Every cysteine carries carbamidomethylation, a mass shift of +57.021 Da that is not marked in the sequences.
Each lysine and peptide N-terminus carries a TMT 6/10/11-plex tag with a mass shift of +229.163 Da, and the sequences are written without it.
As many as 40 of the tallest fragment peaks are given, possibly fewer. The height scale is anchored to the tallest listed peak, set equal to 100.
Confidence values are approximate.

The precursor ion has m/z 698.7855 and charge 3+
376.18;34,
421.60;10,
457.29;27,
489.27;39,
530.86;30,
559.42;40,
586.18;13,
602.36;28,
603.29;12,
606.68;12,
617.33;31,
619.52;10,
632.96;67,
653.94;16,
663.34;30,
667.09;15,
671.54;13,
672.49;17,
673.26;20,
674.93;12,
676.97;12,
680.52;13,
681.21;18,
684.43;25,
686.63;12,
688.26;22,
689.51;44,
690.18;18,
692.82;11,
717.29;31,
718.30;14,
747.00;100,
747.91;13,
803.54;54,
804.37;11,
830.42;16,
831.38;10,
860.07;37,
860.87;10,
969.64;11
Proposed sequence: KAALAFGFLDLLK - 99%
Calculated monoisotopic mass: 2093.3221 Da
Precursor error: +6.0 ppm
Explained intensity: 63%
Bonds covered: 7 of 12
Source protein: Integrator complex subunit 14 (INTS14, Q96SY0)
Protein's organism: Homo sapiens
Measured neutral mass: 2093.335 Da
Peak assignments: 376.18 is y1 +K, 489.27 is y2 +L, 602.36 is y3 +L, 717.29 is y4 +D, 830.42 is y5 +L, 457.29 is b5²⁺, 530.86 is b6²⁺ +F, 632.96 is b8²⁺ +GF, 689.51 is b9²⁺ +L, 747.00 is b10²⁺ +D, 803.54 is b11²⁺ +L, 860.07 is b12²⁺ +L, 680.52 is b9-H2O²⁺, 559.42 is b7²⁺ or a1, 692.82 is p-H2O³⁺, 603.29 is y3 iso1, 718.30 is y4 iso1, 831.38 is y5 iso1

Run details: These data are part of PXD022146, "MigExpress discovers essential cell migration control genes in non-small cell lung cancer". In terms of species, the sample is from Homo sapiens. Proteomes of 54 non-small cell lung cancer cell lines, classed by measured migration speed, were profiled to find genes whose expression differs between fast- and slow-migrating cells. Cell lines were multiplexed with TMT10plex together with a pooled reference, and each plex was fractionated before LC-MS. Urea lysis, in-solution tryptic digestion, SepPAK cleanup, TMT10plex labelling, trimodal mixed-mode fractionation into 32 fractions; DDA multi-notch MS3 on Orbitrap Fusion Lumos, 1 h gradient per fraction. Sample details: material: cultured cells (cell lysate); medium: RPMI with 10% FBS. The protein sample was treated with trypsin for digestion. Peptides were fragmented with CID and the spectra were recorded on Orbitrap Fusion Lumos. Expect fragment mass errors of up to 0.5 m/z.